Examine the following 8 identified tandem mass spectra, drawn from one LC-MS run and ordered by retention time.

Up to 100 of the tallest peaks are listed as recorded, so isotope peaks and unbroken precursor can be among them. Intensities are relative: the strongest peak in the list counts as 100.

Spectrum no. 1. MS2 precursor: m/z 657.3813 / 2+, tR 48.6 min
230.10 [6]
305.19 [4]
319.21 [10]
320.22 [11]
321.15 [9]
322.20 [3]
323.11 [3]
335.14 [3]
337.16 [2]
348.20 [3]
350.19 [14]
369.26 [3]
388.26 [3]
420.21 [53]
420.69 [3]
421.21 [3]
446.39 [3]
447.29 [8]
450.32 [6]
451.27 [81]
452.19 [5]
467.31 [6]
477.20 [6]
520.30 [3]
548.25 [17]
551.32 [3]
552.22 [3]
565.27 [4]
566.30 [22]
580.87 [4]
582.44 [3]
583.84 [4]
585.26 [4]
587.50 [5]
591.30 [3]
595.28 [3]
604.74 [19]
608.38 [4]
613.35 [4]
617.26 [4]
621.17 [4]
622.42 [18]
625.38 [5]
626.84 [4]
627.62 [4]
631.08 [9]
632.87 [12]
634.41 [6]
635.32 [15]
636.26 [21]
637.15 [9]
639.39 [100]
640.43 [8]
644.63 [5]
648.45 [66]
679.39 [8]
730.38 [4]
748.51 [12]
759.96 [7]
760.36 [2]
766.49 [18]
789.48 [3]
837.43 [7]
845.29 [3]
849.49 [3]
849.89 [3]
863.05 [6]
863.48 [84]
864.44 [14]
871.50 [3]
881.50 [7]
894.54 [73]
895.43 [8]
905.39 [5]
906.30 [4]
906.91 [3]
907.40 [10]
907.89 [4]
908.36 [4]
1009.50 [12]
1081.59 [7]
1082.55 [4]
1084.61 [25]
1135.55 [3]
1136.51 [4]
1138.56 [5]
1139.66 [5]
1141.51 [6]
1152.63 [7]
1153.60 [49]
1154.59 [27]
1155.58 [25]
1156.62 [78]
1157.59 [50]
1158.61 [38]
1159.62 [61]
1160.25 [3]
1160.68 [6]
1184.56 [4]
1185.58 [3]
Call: [TMTpro]-DGASLDK[TMTpro]
Est. probability: 0.99
Other possibilities: none close
PTMs: a TMTpro tag on the N-terminus and a TMTpro tag on K7
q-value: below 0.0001
Marked peaks: 451.27 = y1; 566.30 = y2; 679.39 = y3; 766.49 = y4; 837.43 = y5; 894.54 = y6; 420.21 = b1; 477.20 = b2; 548.25 = b3; 635.32 = b4; 863.48 = b6; 617.26 = b4-H2O; 730.38 = b5-H2O; 520.30 = a3; 748.51 = b5 or y4-H2O; 648.45 = prec-H2O^2; 452.19 = y1 isotope; 864.44 = b6 isotope; 895.43 = y6 isotope

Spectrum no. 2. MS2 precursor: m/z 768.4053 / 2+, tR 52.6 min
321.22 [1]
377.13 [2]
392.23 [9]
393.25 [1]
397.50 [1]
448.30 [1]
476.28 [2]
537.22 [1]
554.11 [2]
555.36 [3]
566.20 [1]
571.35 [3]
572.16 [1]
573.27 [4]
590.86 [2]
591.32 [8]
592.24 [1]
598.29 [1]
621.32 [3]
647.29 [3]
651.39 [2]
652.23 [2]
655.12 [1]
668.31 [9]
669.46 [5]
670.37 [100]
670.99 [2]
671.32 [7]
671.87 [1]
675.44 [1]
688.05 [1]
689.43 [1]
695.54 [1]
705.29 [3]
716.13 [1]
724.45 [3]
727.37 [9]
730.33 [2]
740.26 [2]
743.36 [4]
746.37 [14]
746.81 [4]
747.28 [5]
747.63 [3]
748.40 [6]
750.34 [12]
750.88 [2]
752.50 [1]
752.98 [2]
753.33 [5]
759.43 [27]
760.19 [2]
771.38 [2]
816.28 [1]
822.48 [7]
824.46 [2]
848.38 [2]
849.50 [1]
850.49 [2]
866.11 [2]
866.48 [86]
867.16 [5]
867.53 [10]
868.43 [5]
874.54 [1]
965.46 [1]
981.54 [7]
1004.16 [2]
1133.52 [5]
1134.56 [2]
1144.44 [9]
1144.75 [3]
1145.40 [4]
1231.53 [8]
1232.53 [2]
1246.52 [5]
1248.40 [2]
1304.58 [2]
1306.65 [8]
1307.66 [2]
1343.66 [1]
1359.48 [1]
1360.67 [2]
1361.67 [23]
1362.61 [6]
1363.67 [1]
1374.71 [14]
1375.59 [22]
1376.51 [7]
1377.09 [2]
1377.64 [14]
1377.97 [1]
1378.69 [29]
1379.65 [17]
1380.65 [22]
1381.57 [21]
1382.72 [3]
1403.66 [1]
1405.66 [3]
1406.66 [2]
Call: [TMTpro]-SYDTPPPALDR
Est. probability: 0.99
Other possibilities: none close
PTMs: a TMTpro tag on the N-terminus
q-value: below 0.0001
Marked peaks: 571.35 = y5; 668.31 = y6; 866.48 = y8; 981.54 = y9; 1144.44 = y10; 392.23 = b1; 555.36 = b2; 670.37 = b3; 771.38 = b4; 868.43 = b5; 1133.52 = b8; 1246.52 = b9; 1361.67 = b10; 748.40 = y7-NH3; 753.33 = b4-H2O; 850.49 = b5-H2O; 743.36 = a4; 759.43 = prec-H2O^2; 393.25 = b1 isotope; 572.16 = y5 isotope; 669.46 = y6 isotope; 1134.56 = b8 isotope; 1362.61 = b10 isotope

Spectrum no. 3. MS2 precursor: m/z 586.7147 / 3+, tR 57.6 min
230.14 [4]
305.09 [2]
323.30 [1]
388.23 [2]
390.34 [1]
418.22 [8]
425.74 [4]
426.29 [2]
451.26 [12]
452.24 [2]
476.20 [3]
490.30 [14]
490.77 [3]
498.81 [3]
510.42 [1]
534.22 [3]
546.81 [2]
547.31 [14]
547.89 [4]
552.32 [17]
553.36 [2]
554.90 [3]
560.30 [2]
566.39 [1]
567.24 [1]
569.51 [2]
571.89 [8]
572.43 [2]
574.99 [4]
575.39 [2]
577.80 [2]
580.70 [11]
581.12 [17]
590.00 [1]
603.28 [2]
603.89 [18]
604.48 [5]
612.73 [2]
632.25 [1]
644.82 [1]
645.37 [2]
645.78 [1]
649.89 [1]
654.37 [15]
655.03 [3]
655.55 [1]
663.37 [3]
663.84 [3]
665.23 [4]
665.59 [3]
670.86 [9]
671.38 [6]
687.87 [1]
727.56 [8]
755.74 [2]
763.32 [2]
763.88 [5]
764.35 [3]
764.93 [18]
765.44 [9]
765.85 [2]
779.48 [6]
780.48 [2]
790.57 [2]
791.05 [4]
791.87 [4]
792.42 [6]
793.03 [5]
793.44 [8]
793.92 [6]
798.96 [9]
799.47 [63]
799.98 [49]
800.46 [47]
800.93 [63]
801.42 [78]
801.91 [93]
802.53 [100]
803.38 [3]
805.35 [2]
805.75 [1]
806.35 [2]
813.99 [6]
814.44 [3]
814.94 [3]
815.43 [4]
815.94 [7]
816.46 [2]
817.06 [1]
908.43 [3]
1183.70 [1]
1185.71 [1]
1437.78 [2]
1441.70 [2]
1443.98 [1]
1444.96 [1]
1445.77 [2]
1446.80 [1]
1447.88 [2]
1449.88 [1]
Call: [TMTpro]-IK[TMTpro]ENLTK[TMTpro]
Est. probability: 0.90
Other possibilities: none close
PTMs: a TMTpro tag on the N-terminus, a TMTpro tag on K2 and a TMTpro tag on K7
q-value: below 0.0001
Marked peaks: 451.26 = y1; 552.32 = y2; 665.23 = y3; 779.48 = y4; 908.43 = y5; 670.86 = y6^2; 418.22 = b1; 425.74 = b2^2; 490.30 = b3^2; 547.31 = b4^2; 603.89 = b5^2; 654.37 = b6^2; 534.22 = y2-H2O; 580.70 = prec-H2O^3; 452.24 = y1 isotope; 553.36 = y2 isotope; 780.48 = y4 isotope

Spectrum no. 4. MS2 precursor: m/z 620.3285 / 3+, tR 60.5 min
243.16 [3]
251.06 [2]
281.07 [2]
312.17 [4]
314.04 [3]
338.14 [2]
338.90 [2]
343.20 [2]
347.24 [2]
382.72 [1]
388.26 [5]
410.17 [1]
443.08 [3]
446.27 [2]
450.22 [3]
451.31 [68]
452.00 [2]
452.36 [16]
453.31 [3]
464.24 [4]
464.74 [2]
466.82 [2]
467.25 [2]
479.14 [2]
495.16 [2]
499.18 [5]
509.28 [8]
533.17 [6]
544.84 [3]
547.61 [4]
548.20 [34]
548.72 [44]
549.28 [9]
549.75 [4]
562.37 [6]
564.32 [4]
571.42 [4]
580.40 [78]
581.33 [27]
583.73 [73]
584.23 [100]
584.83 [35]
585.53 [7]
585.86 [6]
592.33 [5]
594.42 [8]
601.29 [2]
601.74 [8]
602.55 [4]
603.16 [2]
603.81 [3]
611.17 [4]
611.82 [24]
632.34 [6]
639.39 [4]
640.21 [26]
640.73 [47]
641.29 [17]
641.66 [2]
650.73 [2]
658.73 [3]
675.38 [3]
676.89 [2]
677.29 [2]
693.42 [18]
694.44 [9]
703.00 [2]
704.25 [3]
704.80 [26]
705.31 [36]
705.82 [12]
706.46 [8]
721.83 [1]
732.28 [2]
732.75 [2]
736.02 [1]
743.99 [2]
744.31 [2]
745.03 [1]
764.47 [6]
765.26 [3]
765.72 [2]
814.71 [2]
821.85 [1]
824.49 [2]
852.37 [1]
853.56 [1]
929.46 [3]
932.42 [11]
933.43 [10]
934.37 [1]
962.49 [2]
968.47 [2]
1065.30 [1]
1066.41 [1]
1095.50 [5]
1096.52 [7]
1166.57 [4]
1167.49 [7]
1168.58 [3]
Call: [TMTpro]-GGGDDPEYALEK[TMTpro]
Est. probability: 0.99
Other possibilities: none close
PTMs: a TMTpro tag on the N-terminus and a TMTpro tag on K12
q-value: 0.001
Marked peaks: 451.31 = y1; 580.40 = y2; 693.42 = y3; 764.47 = y4; 932.42 = b7; 1095.50 = b8; 548.72 = b8^2; 1166.57 = b9; 584.23 = b9^2; 640.73 = b10^2; 705.31 = b11^2; 562.37 = y2-H2O; 675.38 = y3-H2O; 581.33 = y2 isotope; 694.44 = y3 isotope

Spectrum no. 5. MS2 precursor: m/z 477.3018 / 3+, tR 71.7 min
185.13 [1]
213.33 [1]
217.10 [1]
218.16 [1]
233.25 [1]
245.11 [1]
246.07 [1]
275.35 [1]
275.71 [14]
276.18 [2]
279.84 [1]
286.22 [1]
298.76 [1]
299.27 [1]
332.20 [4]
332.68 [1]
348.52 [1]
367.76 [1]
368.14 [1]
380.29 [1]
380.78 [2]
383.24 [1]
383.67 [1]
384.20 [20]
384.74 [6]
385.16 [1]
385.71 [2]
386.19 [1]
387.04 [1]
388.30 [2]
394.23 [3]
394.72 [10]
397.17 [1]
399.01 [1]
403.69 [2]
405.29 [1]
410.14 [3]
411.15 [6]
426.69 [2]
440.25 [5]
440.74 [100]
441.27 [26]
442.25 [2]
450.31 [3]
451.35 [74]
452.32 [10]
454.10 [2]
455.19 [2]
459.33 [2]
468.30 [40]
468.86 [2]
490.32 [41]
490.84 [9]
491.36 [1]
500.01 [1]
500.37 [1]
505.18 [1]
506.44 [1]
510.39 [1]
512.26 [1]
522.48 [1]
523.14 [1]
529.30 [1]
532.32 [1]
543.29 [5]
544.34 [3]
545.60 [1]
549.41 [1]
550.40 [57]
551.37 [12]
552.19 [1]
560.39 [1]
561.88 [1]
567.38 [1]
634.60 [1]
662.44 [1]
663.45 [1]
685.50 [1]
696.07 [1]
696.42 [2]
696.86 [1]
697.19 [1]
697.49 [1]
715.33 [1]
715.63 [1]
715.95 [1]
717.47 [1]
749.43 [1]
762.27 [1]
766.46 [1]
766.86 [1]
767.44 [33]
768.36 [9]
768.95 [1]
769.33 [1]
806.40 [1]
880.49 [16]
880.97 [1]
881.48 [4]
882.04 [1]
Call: [TMTpro]-VYEAIVK[TMTpro]
Est. probability: 0.99
Other possibilities: none close
PTMs: a TMTpro tag on the N-terminus and a TMTpro tag on K7
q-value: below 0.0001
Marked peaks: 451.35 = y1; 550.40 = y2; 275.71 = y2^2; 332.20 = y3^2; 696.42 = b3; 767.44 = b4; 384.20 = b4^2; 880.49 = b5; 440.74 = b5^2; 490.32 = b6^2; 452.32 = y1 isotope; 551.37 = y2 isotope; 768.36 = b4 isotope

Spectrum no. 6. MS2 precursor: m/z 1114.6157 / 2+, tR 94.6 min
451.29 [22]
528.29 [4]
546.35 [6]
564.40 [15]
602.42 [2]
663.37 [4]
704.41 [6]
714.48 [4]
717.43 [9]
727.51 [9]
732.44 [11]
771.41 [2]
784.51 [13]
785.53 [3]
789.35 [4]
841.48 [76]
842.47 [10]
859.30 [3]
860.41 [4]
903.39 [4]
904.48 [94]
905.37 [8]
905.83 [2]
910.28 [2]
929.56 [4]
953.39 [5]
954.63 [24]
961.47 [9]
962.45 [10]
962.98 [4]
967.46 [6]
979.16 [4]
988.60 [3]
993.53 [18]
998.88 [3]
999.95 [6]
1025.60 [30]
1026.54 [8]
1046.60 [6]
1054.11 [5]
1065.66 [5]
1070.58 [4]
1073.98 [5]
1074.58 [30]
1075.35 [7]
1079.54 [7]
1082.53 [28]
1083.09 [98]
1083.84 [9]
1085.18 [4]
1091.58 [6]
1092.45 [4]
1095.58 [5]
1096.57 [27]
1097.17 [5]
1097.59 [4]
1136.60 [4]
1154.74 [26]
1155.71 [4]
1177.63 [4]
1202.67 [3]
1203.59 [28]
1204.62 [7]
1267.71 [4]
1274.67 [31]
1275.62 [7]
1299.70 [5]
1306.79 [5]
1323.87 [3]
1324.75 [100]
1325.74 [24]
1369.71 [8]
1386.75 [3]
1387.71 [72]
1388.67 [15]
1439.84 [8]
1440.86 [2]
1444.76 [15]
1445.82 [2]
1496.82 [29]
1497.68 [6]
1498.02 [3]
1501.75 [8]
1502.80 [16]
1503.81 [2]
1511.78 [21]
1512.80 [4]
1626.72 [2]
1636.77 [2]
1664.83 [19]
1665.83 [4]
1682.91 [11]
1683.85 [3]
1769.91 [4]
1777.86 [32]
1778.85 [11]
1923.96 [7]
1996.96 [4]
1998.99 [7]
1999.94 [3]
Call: [TMTpro]-PGSWGDGIEAIGGYLK[TMTpro]
Est. probability: 0.90
Other possibilities: none close
PTMs: a TMTpro tag on the N-terminus and a TMTpro tag on K16
Marked peaks: 451.29 = y1; 564.40 = y2; 727.51 = y3; 784.51 = y4; 841.48 = y5; 954.63 = y6; 1025.60 = y7; 1154.74 = y8; 1267.71 = y9; 1324.75 = y10; 1439.84 = y11; 1496.82 = y12; 1682.91 = y13; 1769.91 = y14; 732.44 = b4; 789.35 = b5; 904.48 = b6; 961.47 = b7; 1074.58 = b8; 1203.59 = b9; 1274.67 = b10; 1387.71 = b11; 1444.76 = b12; 1501.75 = b13; 1664.83 = b14; 1777.86 = b15; 1136.60 = y8-H2O; 1306.79 = y10-H2O; 528.29 = b3-H2O; 714.48 = b4-H2O; 771.41 = b5-H2O; 1369.71 = b11-H2O; 704.41 = a4; 1046.60 = a8; 785.53 = y4 isotope; 842.47 = y5 isotope; 905.37 = b6 isotope; 1026.54 = y7 isotope; 1155.71 = y8 isotope; 1204.62 = b9 isotope; 1275.62 = b10 isotope; 1325.74 = y10 isotope; 1388.67 = b11 isotope; 1440.86 = y11 isotope; 1445.82 = b12 isotope; 1497.68 = y12 isotope; 1683.85 = y13 isotope; 1778.85 = b15 isotope

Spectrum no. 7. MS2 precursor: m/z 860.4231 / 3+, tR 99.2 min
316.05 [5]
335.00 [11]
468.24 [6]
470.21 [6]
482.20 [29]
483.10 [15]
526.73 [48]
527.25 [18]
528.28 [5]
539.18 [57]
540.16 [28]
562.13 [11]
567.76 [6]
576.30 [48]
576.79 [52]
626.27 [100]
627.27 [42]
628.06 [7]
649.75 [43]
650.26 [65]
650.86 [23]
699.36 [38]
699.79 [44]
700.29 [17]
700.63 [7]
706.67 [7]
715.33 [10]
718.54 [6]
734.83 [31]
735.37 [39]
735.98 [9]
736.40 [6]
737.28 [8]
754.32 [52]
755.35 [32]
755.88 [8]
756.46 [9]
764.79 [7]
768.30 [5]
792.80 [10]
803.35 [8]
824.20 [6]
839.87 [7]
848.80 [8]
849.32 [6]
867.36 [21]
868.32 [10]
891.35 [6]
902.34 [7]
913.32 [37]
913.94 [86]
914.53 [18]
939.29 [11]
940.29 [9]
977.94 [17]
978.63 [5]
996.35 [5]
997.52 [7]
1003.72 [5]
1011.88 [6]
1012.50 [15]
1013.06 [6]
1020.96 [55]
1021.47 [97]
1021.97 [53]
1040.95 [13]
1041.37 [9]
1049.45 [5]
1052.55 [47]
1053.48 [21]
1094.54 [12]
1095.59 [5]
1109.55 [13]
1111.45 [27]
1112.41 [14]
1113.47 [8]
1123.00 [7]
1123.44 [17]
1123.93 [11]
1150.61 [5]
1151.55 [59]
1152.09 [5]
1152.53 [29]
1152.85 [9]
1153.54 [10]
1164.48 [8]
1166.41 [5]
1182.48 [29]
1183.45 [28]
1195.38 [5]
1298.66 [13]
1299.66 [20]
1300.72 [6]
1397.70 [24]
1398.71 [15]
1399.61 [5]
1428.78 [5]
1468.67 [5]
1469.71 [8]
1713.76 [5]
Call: [TMTpro]-YANDNGIVFVADEIQSGFC[Carbamidomethyl]R
Est. probability: 0.99
Other possibilities: none close
PTMs: a TMTpro tag on the N-terminus and carbamidomethylation on C19
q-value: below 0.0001
Marked peaks: 335.00 = y2; 482.20 = y3; 539.18 = y4; 626.27 = y5; 754.32 = y6; 867.36 = y7; 996.35 = y8; 1111.45 = y9; 1182.48 = y10; 715.33 = y12^2; 468.24 = b1; 768.30 = b4; 939.29 = b6; 1052.55 = b7; 526.73 = b7^2; 1151.55 = b8; 576.30 = b8^2; 1298.66 = b9; 1397.70 = b10; 699.79 = b10^2; 1468.67 = b11; 735.37 = b11^2; 792.80 = b12^2; 913.94 = b14^2; 977.94 = b15^2; 1049.45 = b17^2; 1123.00 = b18^2; 737.28 = y6-NH3; 1164.48 = y10-H2O; 1020.96 = y18^2 or b16^2; 1040.95 = b17-H2O^2 or b17-NH3^2; 627.27 = y5 isotope; 755.35 = y6 isotope; 868.32 = y7 isotope; 1053.48 = b7 isotope; 1112.41 = y9 isotope; 1398.71 = b10 isotope

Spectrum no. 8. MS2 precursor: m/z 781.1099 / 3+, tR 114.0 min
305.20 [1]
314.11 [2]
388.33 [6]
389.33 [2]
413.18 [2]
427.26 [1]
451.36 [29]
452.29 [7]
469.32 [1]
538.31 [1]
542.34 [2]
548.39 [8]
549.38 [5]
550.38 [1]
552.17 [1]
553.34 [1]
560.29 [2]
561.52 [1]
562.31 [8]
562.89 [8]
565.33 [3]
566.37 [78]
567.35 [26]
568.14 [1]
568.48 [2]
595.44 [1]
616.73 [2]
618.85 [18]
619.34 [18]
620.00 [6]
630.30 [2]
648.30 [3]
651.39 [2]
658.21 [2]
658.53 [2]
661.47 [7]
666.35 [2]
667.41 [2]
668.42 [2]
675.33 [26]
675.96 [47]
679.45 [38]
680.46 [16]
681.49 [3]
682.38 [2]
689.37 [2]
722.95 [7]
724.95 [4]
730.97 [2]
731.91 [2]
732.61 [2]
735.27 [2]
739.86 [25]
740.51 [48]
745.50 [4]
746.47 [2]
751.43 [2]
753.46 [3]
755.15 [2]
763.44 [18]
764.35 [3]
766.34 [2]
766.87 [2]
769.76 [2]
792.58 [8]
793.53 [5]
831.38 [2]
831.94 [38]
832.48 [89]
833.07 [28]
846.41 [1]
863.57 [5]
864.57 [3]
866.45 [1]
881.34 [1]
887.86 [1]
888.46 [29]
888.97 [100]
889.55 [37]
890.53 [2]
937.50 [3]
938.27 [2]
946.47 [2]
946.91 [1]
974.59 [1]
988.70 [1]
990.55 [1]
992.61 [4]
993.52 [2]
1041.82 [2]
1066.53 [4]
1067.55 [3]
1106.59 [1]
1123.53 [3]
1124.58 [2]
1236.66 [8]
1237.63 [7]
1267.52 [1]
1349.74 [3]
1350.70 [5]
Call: [TMTpro]-AFDLDAEGLIEALIDK[TMTpro]
Est. probability: 0.99
Other possibilities: none close
PTMs: a TMTpro tag on the N-terminus and a TMTpro tag on K16
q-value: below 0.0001
Marked peaks: 451.36 = y1; 566.37 = y2; 679.45 = y3; 792.58 = y4; 863.57 = y5; 992.61 = y6; 937.50 = b6; 1066.53 = b7; 1123.53 = b8; 562.31 = b8^2; 1236.66 = b9; 618.85 = b9^2; 1349.74 = b10; 675.33 = b10^2; 739.86 = b11^2; 831.94 = b13^2; 888.97 = b14^2; 548.39 = y2-H2O; 661.47 = y3-H2O; 666.35 = b10-H2O^2; 730.97 = b11-H2O^2; 452.29 = y1 isotope; 567.35 = y2 isotope; 680.46 = y3 isotope; 864.57 = y5 isotope; 993.52 = y6 isotope; 1067.55 = b7 isotope; 1124.58 = b8 isotope; 1237.63 = b9 isotope

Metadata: Taxonomy: Streptomyces formicae. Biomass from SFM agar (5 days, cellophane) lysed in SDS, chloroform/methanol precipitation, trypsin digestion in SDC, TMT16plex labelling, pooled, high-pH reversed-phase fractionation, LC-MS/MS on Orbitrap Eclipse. Experimental condition: material: whole-cell biomass; medium: SFM agar; time: 5 days growth. The digesting enzyme was trypsin. Note that the data were acquired on Orbitrap Eclipse with CID fragmentation. Fragment m/z values are accurate only to about 0.5.